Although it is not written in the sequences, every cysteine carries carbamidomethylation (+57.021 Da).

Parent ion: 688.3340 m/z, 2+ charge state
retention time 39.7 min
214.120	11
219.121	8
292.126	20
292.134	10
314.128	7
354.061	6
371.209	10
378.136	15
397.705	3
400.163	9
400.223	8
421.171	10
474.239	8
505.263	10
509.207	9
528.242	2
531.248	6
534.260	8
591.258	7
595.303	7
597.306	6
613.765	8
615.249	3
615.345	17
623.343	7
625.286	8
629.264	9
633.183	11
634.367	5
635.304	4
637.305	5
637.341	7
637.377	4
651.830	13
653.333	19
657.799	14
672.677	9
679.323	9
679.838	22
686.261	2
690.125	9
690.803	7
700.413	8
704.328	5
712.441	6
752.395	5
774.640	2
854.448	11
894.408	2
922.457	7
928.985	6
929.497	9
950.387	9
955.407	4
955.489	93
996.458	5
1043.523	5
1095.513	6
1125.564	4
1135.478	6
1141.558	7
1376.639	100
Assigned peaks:
| m/z | ion |
|---|---|
| 955.489 | y8 |
| 1141.558 | y10 |
| 292.126 | b3 |
| 421.171 | b4 |
| 894.408 | b8 |
| 534.260 | y9-17^2 |
| 679.323 | precursor-18^2 |
Sequence: AYGEPYVNYATK
Confidence in the match: 0.90
Modified residues: none | Formula: C64H90N14O20 | Calculated monoisotopic mass: 1374.6456 Da | Precursor mass error: +5.7 ppm | Matched intensity: 22% | Bonds covered: 4 of 11 | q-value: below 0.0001 | Neutral mass: 1374.653 Da | Order taken from the database: A1-Y2, P5-N8, Y9-K12

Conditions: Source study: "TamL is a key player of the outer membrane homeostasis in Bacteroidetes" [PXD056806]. Sample species: Flavobacterium johnsoniae. The sample: medium: CYE medium. The protease here was trypsin. Instrument: timsTOF Pro.